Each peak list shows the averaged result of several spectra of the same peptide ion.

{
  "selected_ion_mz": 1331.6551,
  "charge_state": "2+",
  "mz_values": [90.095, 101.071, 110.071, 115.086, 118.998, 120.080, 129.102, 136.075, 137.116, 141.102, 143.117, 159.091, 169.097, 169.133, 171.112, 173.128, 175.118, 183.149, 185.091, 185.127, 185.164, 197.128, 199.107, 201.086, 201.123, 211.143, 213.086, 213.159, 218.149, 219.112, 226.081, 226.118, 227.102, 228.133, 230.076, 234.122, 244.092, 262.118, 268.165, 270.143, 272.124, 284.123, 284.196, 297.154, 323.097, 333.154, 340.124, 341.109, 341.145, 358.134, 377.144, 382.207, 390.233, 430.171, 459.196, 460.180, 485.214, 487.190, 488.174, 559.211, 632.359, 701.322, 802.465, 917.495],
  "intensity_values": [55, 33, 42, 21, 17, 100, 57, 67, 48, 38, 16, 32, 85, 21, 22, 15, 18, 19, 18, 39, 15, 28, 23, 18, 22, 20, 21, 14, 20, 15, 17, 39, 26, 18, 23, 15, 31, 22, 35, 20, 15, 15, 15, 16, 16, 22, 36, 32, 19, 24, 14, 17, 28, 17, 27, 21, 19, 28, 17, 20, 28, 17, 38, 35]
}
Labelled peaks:
imm(F): 120.08
y1-H2O: 129.10
y2-NH3: 201.12
y2: 218.15
b2-H2O: 226.08
b2: 244.09
internal PAV: 268.17
internal AVL: 284.20
internal NFA: 333.15
b3-H2O: 340.12
b3-NH3: 341.11
b3: 358.13
internal PAVN: 382.21
y4: 390.23
internal PAVNC: 485.21
b4-H2O: 487.19
b4-NH3: 488.17
b5-NH3: 559.21
y6: 632.36
y8: 802.47
y9: 917.50
Candidate: ENNFALPAVNCVGTDSIN[Deamidated]AVLETAAK
Confidence: 0.85
Other contenders: anything else (confidence 0.15)
Modifications: deamidation on N18
Chemical formula: C114H184N30O41S
Monoisotopic mass: 2661.2956 Da
Intensity explained: 37%
Backbone bonds with an ion: 7 of 25
Stretches of unproven order: E1-N2, F4-I17, A19-V20, L21-E22, T23-A24, A25-K26

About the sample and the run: The sample derives from Escherichia coli. Which fragmentation method? HCD.